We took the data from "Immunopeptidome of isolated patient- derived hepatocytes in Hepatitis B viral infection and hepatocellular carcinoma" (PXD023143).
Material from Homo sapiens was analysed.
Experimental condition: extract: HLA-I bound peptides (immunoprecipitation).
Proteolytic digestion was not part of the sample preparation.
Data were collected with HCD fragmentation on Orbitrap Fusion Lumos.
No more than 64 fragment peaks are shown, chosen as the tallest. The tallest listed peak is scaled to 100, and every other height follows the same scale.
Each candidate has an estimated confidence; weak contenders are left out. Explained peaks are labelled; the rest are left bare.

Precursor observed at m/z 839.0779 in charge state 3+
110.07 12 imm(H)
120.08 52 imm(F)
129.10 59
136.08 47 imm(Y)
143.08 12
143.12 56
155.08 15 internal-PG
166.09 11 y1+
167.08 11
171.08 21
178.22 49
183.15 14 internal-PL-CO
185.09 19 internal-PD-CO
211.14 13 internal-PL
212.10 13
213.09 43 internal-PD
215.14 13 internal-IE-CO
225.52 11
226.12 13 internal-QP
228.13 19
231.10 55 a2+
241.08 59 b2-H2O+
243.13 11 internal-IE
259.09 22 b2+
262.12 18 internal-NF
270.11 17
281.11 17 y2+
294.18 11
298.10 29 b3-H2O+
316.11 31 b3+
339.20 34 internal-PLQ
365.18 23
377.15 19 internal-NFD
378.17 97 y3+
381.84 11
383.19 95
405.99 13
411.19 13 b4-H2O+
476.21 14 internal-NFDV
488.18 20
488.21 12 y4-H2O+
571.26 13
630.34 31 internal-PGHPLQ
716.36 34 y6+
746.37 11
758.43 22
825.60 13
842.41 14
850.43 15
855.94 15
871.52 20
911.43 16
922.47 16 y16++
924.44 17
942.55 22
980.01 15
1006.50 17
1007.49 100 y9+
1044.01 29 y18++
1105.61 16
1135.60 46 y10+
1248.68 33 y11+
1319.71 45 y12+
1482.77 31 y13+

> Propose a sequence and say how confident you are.
EEGIENFDVYAIKPGHPLQPDF
Conf.: 0.99
Alternatives: none close

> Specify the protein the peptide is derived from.
Hydroxysteroid dehydrogenase-like protein 2 (HSDL2, Q6YN16), residues 251 to 272.